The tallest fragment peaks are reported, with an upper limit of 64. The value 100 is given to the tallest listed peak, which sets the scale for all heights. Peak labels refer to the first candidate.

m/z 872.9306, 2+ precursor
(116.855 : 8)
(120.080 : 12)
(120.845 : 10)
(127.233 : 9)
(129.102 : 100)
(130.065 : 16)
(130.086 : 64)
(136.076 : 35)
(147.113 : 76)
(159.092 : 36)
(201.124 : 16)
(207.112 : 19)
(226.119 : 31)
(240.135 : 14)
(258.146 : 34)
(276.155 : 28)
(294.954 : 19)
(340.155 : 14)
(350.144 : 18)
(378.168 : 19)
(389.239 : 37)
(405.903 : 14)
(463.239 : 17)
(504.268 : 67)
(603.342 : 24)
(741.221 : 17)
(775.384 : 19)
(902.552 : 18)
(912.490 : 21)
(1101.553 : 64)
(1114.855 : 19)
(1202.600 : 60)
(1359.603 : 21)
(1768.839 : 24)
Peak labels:
m/z 147.113: y1
m/z 276.155: y2
m/z 389.239: y3
m/z 504.268: y4
m/z 603.342: y5
m/z 1101.553: y9
m/z 1202.600: y10
m/z 129.102: y1-H2O
m/z 130.086: y1-NH3
m/z 258.146: y2-H2O
m/z 378.168: internal YVD
m/z 136.076: immonium Y
m/z 159.092: immonium W
Candidates:
#1 WGGNKTYTAYVDLEK: secure, 99%
Modified residues: none
From protein: Tyrosine--tRNA ligase, cytoplasmic (YARS1, P54577)
Position in protein: 283-297
Precursor neutral mass: 1743.847 Da
Residues the ladder does not order: W1-K5, Y7-Y10

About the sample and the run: This one is from Homo sapiens. Proteins were subjected to digestion with trypsin. Fragmentation method: HCD.